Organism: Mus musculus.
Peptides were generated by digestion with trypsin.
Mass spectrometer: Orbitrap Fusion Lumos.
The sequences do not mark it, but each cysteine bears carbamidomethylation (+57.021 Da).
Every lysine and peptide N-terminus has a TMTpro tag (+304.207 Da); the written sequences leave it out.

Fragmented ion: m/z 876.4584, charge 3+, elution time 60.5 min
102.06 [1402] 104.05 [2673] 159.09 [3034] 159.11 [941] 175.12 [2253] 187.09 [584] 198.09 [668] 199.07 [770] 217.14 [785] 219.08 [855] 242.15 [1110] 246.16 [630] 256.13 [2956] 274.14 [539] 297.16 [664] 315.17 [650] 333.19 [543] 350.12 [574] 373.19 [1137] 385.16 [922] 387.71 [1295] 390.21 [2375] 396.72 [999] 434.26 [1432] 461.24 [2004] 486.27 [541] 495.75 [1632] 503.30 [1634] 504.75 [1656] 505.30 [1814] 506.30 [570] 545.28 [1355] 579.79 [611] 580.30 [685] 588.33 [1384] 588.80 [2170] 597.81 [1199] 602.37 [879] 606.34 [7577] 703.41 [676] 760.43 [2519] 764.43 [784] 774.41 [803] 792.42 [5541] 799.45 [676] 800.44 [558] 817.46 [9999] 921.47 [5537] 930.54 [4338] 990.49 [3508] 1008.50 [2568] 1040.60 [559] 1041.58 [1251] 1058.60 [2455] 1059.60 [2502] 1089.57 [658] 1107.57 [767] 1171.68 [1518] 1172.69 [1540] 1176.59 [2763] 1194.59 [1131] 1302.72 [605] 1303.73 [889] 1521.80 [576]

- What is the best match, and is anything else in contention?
  1) EATWESVSMMLQLGGTVIGSAR, 0.99

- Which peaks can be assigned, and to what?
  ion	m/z
y9	817.46
b3	606.34
b4	792.42
b5	921.47
y10	930.54
b6-18	990.49
imm(W)	159.09
int. SVS-18	256.13
b8-18	1176.59
imm(M)	104.05
b6	1008.50
y8	760.43
y11 M+1	1059.60
y11	1058.60
y4	390.21
y1	175.12
y5	503.30
y12 M+1	1172.69
y12	1171.68
b1	434.26
imm(E)	102.06
b3-18	588.33
y11-17	1041.58
y4-17	373.19
b8	1194.59
int. LQ	242.15
y13 M+1	1303.73
y6	602.37
int. SM	219.08
b4-18	774.41
a4	764.43
b7	1107.57
y7	703.41
y9-18	799.45
b7-18	1089.57
int. GGTV	315.17
y2	246.16
y13	1302.72
int. SMM	350.12
y11-18	1040.60
y9-17	800.44
y3	333.19
y5-17	486.27
int. SVS	274.14

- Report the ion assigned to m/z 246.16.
  The identity of the m/z 246.16 peak is y2: the last 2 residues (AR), charge 1+.

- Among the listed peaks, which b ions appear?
  b1, b3, b4, b5, b6, b7 and b8.